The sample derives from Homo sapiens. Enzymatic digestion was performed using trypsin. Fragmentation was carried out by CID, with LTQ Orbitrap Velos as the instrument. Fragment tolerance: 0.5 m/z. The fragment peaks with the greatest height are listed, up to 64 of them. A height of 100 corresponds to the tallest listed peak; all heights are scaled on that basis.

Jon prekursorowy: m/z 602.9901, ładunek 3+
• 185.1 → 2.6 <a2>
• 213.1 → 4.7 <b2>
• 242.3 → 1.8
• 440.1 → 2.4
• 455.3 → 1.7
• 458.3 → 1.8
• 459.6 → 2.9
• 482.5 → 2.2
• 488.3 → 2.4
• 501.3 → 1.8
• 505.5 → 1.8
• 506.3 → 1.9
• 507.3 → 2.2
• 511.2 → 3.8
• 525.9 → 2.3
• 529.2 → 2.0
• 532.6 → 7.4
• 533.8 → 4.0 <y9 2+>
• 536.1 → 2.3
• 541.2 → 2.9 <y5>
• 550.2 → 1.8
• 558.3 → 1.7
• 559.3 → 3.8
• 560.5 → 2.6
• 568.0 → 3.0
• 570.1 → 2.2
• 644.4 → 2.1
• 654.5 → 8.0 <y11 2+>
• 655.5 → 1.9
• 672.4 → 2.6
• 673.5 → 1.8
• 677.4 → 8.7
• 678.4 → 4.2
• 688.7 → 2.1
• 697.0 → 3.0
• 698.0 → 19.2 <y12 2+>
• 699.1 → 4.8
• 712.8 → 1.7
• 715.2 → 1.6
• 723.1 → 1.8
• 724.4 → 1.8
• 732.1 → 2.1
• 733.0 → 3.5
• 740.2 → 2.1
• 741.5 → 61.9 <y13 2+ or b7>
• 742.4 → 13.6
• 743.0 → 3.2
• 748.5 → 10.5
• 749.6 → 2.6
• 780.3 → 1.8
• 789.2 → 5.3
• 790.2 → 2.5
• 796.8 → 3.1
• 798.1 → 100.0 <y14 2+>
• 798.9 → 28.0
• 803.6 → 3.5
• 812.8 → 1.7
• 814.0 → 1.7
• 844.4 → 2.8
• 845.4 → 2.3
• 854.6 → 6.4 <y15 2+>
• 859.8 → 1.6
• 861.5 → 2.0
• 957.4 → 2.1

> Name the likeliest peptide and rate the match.
VLISSLQDC(cam)LHGIESK(+8)
Confidence: 99%

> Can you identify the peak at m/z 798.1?
The ion y14 2+ gives the peak at m/z 798.1; it corresponds to the last 14 residues (ISSLQDCLHGIESK), charge 2+.